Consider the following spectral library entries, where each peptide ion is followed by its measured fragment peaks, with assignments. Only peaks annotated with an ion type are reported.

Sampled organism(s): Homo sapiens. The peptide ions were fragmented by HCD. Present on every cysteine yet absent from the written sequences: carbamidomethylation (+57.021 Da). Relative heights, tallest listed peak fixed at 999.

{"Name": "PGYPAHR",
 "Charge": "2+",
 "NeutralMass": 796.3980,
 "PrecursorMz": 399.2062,
 "ions": [[110.072, 52, "Imm-H"], [127.087, 87, "a2"], [136.076, 290, "Imm-Y"], [155.081, 514, "b2"], [158.093, 15, "y1-NH3"], [175.119, 174, "y1"], [240.638, 86, "y4 2+"], [290.149, 30, "a3"], [295.152, 31, "y2-NH3"], [306.156, 27, "internal-PAH"], [312.179, 34, "y2"], [318.145, 132, "b3"], [322.169, 45, "y5 2+"], [383.215, 64, "y3"], [462.257, 21, "y4-H2O"], [463.241, 65, "y4-NH3"], [480.268, 999, "y4"], [626.308, 15, "y5-NH3"], [643.331, 187, "y5"], [683.327, 26, "y6-NH3"], [700.352, 567, "y6"]]}
Est. probability: 99%

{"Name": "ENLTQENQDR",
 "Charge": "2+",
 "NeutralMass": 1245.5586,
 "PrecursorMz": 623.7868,
 "ions": [[175.120, 324, "y1"], [215.138, 53, "internal-LT"], [216.099, 62, "a2"], [226.082, 355, "b2-H2O"], [230.114, 58, "internal-TQ"], [244.093, 585, "b2"], [290.146, 49, "y2"], [339.164, 84, "b3-H2O"], [357.179, 106, "b3"], [418.203, 81, "y3"], [440.216, 225, "b4-H2O"], [532.250, 490, "y4"], [661.291, 740, "y5"], [772.326, 359, "y6-NH3"], [789.346, 740, "y6"], [890.399, 999, "y7"], [1003.467, 178, "y8"]]}
Est. probability: 99%

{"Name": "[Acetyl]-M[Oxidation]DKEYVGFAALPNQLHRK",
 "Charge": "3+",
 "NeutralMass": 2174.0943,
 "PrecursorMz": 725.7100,
 "ions": [[110.073, 35, "Imm-H"], [120.082, 268, "Imm-F"], [129.103, 108, "y1-H2O"], [136.077, 140, "Imm-Y"], [190.054, 106, "b1"], [212.105, 37, "internal-PN"], [244.131, 81, "internal-DK"], [293.116, 31, "internal-EY"], [303.216, 57, "y2"], [340.163, 23, "internal-PNQ"], [396.225, 35, "internal-ALPN"], [438.251, 63, "y7-NH3 2+"], [440.278, 92, "y3"], [441.192, 32, "b7 2+"], [446.761, 433, "y7 2+"], [498.220, 23, "b4-CH4SO"], [503.307, 100, "y8 2+"], [514.726, 169, "b8 2+"], [550.249, 96, "b9 2+"], [553.363, 24, "y4"], [562.223, 61, "b4"], [661.291, 28, "b5-CH4SO"], [676.389, 78, "y12 2+"], [681.414, 23, "y5"], [704.380, 166, "p-CH4SO 3+"], [795.461, 75, "y6"], [807.456, 57, "y14 2+"], [824.349, 34, "b6"], [871.978, 59, "y15 2+"], [872.479, 100, "y15 2+ 13C"], [875.497, 122, "y7-NH3"], [881.378, 236, "b7"], [892.516, 999, "y7"], [1005.600, 78, "y8"], [1028.450, 92, "b8"], [1076.641, 69, "y9"], [1147.689, 31, "y10"], [1170.527, 85, "b10"], [1351.773, 23, "y12"]]}
Est. probability: 99%